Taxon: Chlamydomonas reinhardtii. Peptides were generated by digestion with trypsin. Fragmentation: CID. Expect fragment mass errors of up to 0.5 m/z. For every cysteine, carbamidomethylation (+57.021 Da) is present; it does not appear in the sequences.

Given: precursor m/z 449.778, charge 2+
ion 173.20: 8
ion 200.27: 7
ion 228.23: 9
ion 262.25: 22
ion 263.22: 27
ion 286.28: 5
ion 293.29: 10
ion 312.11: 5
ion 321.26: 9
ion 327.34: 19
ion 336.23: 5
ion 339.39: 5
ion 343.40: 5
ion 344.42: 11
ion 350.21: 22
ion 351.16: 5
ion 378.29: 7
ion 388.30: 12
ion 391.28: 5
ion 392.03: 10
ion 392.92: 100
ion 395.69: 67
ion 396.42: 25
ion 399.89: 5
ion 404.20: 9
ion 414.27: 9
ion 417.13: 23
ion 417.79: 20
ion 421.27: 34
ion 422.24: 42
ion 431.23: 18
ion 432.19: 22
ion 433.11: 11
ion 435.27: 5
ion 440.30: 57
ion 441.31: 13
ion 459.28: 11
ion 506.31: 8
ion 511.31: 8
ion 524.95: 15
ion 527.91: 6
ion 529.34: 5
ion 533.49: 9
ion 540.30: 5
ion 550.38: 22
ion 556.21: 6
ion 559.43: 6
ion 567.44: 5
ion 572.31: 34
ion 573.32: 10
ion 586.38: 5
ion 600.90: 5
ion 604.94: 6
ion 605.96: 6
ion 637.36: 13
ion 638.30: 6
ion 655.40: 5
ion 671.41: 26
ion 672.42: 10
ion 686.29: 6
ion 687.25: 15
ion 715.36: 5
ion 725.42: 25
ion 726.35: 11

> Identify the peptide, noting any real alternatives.
NLVLAGVGR - 98%

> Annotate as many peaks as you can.
m/z 200.27: a2
m/z 228.23: b2
m/z 327.34: b3
m/z 336.23: y7++
m/z 388.30: y4
m/z 392.92: y8++
m/z 422.24: b4-H2O
m/z 440.30: b4
m/z 441.31: b4 13C
m/z 459.28: y5
m/z 511.31: b5
m/z 550.38: b6-H2O
m/z 572.31: y6
m/z 573.32: y6 13C
m/z 671.41: y7
m/z 672.42: y7 13C

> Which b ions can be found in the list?
b2, b3, b4 and b5.